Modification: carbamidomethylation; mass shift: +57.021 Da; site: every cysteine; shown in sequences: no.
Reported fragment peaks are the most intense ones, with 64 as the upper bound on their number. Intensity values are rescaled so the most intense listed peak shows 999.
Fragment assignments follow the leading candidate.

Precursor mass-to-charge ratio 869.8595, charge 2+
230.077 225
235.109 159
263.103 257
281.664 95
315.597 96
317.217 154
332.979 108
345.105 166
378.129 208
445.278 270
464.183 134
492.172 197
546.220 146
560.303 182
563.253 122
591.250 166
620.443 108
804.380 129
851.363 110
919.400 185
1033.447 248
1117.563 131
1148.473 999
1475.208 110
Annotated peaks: 230.077 = DN internal, 235.109 = a2, 263.103 = b2, 317.217 = y3, 345.105 = DDN internal, 378.129 = b3, 445.278 = y4, 492.172 = b4, 560.303 = y5, 591.250 = b5, 804.380 = y7, 919.400 = y8, 1033.447 = y9, 1148.473 = y10
Shortlist:
1. FDDNVDNDDEDQGLK [99%]
Molecular formula: C70H103N19O33
Calculated mass: 1737.6966 Da
Mass error: +4.5 ppm
Backbone bonds with an ion: 10 of 14
Order not shown by the fragments: F1-D2, D9-E10, G13-K15

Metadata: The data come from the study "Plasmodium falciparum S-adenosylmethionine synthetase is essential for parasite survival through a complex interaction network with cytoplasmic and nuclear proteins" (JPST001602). Experimental condition: organism: Plasmodium falciparum; strain: NF54; extract: streptavidin pull-down of biotinylated proteins; method: nanoLC-MS/MS Orbitrap Exploris 480 DDA positive mode. Peptides were produced with trypsin as the protease. Fragmentation was carried out by HCD.